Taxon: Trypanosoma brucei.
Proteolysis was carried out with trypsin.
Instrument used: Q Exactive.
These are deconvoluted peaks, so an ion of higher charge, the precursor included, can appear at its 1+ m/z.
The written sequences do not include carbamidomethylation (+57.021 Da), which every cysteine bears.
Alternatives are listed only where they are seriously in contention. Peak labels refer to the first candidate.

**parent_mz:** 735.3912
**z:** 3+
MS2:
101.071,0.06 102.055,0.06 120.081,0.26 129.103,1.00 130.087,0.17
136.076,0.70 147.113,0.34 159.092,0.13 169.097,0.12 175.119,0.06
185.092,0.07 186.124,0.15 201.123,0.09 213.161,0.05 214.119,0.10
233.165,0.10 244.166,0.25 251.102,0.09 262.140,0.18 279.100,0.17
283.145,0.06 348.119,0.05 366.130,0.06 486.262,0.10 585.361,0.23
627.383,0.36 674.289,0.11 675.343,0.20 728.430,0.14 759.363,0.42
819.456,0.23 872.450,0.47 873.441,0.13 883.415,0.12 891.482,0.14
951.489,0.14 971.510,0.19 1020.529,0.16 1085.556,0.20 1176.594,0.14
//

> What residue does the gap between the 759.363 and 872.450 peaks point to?
A difference of 113.087 is observed; it matches leucine or isoleucine (L/I), residue mass 113.084.

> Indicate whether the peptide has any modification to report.
No modifications to list.

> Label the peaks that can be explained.
101.071	imm. Q
102.055	imm. E
129.103	y1-H2O
130.087	y1-NH3
136.076	imm. Y
147.113	y1
169.097	int PA
186.124	int VN-CO
201.123	y2-NH3
213.161	int LV
214.119	int VN
486.262	b9^2+
627.383	y6
728.430	y7
759.363	b7
872.450	b8
873.441	b16^2+
891.482	y8
971.510	b9
1020.529	y9
1085.556	b10

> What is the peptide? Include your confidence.
1) RGVSTEELVNVEYTPALQAK, probability 99%

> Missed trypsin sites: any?
The number of missed sites is 1: after R1.

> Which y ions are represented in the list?
y1, y6, y7, y8 and y9.

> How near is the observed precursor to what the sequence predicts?
m/z (calc) = 735.3901; error = +1.5 ppm.